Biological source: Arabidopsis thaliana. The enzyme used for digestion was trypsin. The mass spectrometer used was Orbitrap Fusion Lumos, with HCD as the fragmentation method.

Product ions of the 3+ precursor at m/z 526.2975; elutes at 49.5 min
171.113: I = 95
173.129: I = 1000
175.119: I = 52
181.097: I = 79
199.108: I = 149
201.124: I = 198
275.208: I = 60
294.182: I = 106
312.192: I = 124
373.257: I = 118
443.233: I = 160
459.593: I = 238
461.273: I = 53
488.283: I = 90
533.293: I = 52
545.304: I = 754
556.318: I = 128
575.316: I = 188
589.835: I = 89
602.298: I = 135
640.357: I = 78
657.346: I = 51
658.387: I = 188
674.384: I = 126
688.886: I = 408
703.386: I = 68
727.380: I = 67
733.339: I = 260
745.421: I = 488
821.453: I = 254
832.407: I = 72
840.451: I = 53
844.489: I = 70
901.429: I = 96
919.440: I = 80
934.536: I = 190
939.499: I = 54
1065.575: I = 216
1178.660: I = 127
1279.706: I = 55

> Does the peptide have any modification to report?
No, none to report.

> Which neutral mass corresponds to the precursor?
That works out to 1575.871 Da: (m/z − 1.00728) × 3.

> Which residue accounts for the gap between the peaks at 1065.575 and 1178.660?
The spacing of 113.085 matches leucine or isoleucine (L/I), whose residue mass is 113.084.

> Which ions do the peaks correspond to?
275.208  y2
461.273  y4
575.316  y5
674.384  y6
821.453  y7
934.536  y8
1065.575  y9
533.293  y9++
1178.660  y10
589.835  y10++
1279.706  y11
640.357  y11++
688.886  y12++
459.593  y12+++
745.421  y13++
201.124  b2
173.129  a2
171.113  internal PT-CO
181.097  internal PT-H2O
199.108  internal PT
294.182  internal IPT-H2O
312.192  internal IPT
443.233  internal PTIM
556.318  internal PTIMI
703.386  internal PTIMIF

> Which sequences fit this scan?
1. SIPTIMIFVNGEKK, 99%
Further peaks fit a co-eluting peptide: DKGMIGMVSIGDVVR/3 at m/z 526.28, with y1 175.119, y3 373.257, y4 488.283, y5 545.304, b6 602.298, y6 658.387, b7 733.339, b8 832.407, y8 844.489, b9 919.440